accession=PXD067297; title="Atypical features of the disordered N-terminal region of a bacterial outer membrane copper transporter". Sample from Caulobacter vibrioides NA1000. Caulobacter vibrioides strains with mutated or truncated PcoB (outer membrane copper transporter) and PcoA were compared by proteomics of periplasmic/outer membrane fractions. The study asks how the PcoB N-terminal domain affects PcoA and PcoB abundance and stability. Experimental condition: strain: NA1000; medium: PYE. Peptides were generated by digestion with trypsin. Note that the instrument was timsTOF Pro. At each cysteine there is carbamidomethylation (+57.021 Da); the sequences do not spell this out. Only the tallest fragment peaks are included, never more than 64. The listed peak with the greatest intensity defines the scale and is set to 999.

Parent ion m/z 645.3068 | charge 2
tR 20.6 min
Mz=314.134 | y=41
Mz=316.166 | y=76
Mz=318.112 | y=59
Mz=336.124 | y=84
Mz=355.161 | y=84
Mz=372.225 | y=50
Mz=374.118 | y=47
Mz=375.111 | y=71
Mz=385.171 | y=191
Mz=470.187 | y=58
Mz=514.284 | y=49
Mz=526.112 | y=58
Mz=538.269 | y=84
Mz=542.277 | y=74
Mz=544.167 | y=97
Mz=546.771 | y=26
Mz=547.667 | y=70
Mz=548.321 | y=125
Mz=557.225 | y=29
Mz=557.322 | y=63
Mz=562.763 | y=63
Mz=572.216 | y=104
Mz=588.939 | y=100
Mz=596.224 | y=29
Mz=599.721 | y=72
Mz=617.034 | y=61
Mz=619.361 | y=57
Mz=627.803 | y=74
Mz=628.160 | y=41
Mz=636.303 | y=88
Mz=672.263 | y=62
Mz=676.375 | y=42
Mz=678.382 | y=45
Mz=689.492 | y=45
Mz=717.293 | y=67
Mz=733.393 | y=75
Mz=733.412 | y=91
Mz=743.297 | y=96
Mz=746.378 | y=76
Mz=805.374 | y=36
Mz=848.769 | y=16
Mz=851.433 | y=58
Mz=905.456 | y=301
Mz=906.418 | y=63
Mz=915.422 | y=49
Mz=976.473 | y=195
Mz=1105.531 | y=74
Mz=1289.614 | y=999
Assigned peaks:
mz,ion
314.134,b3
355.161,int. PEAG
385.171,b4
470.187,int. PEAGD
548.321,y4
557.225,b6
596.224,b7-H2O
619.361,y5
636.303,prec-H2O++
676.375,y6
733.393,y7
905.456,y9
976.473,y10
1105.531,y11
1289.614,prec
Peptide: SPEAGDGGAPLYR
P(correct): 99%
Modified residues: none
Mass error: -4.4 ppm
Intensity explained: 53%
Bonds covered: 7 of 12
Protein match: 2-dehydro-3-deoxygluconokinase (CCNA_01110, A0A0H3C5K3)
Position in protein: 15-27
Protein's organism: Caulobacter vibrioides
Neutral mass: 1288.599 Da
Order not shown by the fragments: S1-P2, G5-D6, P10-R13